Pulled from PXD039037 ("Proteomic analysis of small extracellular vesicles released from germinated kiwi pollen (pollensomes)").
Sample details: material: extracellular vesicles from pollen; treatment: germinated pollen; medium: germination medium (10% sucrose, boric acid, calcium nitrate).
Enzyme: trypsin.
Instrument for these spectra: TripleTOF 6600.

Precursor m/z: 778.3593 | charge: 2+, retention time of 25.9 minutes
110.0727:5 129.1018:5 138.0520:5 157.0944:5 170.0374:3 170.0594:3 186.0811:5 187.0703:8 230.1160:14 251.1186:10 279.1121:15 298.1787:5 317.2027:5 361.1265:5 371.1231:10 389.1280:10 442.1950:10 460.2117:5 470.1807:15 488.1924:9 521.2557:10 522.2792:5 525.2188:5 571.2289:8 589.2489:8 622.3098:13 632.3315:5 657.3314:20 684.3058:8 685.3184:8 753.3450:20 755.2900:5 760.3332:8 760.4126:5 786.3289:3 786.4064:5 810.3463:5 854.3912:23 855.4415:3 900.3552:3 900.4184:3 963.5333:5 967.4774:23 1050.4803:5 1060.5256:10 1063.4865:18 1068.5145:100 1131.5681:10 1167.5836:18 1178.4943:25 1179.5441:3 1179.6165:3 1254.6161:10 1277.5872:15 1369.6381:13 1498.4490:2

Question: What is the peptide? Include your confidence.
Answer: ADDSVTLTMTGTTDK
Match probability: 0.99
Also possible: n/a

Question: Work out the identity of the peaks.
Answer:
- 1068.5145: y10
- 854.3912: y8
- 967.4774: y9
- 753.3450: y7
- 1167.5836: y11
- 470.1807: b5-H2O
- 622.3098: y6
- 1369.6381: y13
- 371.1231: b4-H2O
- 389.1280: b4
- 521.2557: y5
- 1254.6161: y12
- 488.1924: b5
- 187.0703: b2
- 571.2289: b6-H2O
- 589.2489: b6
- 684.3058: b7-H2O
- 685.3184: y13++
- 129.1018: y1-H2O

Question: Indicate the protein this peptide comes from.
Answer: Anther-specific protein (CEY00_Acc26450, A0A2R6PTH6), residues 65 to 79.

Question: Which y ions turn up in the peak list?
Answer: y5, y6, y7, y8, y9, y10, y11, y12 and y13.

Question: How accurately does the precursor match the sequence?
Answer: Calculated m/z 778.3614 implies an error of -2.7 ppm.